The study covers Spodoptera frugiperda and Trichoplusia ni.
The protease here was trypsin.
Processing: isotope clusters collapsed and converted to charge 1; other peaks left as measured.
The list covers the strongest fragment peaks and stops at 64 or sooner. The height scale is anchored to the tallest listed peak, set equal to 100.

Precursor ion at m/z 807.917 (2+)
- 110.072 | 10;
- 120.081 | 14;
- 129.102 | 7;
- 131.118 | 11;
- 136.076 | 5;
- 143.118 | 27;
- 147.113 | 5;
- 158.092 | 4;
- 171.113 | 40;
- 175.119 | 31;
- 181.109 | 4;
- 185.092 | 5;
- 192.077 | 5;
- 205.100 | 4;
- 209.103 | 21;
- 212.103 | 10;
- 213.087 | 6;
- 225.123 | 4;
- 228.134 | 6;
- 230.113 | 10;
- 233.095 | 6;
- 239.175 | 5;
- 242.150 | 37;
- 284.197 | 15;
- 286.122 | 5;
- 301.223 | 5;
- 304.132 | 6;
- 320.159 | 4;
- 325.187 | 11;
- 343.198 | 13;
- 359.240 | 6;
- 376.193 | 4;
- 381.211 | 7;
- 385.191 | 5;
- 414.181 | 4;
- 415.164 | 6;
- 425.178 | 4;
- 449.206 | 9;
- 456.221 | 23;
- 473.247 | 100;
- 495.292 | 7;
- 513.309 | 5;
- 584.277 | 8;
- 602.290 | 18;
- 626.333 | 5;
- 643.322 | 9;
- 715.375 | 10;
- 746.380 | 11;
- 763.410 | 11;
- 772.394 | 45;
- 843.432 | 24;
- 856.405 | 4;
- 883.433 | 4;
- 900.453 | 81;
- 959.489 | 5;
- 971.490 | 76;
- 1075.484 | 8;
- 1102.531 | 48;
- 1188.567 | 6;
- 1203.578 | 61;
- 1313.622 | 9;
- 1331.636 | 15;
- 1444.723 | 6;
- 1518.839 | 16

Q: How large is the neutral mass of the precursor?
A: It is 1613.819 Da, since (m/z − 1.00728) × 2 gives that value.

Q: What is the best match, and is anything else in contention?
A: AVLQTMAGAGLEPSNR - very high, 99%

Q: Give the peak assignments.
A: 473.25 y4, 900.45 b10, 971.49 y10, 1203.58 y12, 1102.53 y11, 772.39 b8, 171.11 b2, 242.15 int LQ, 175.12 y1, 143.12 a2, 843.43 b9, 456.22 y4-NH3, 602.29 y5, 284.20 b3, 1331.64 y13, 343.20 int LQT, 325.19 int LQT-H2O, 212.10 int QT-H2O, 715.38 b7, 230.11 int QT, 1313.62 y13-H2O, 584.28 y5-H2O, 495.29 b5-H2O, 304.13 int TMA, 233.10 int TM, 1444.72 y14, 286.12 int TMA-H2O, 626.33 b6-H2O, 185.09 int PS, 376.19 y3, 205.10 int TM-CO, 883.43 b10-NH3, 158.09 y1-NH3

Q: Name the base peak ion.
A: The peak at m/z 473.247 is the ion y4, which here means the last 4 residues (PSNR), charge 1+.

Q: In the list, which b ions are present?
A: b2, b3, b7, b8, b9 and b10.

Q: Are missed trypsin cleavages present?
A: No.

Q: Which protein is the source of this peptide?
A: SFRICE_009650 (SFRICE_009650, A0A2H1WV81, Spodoptera frugiperda), residues 229 to 244; number of other genes with the same peptide: 1.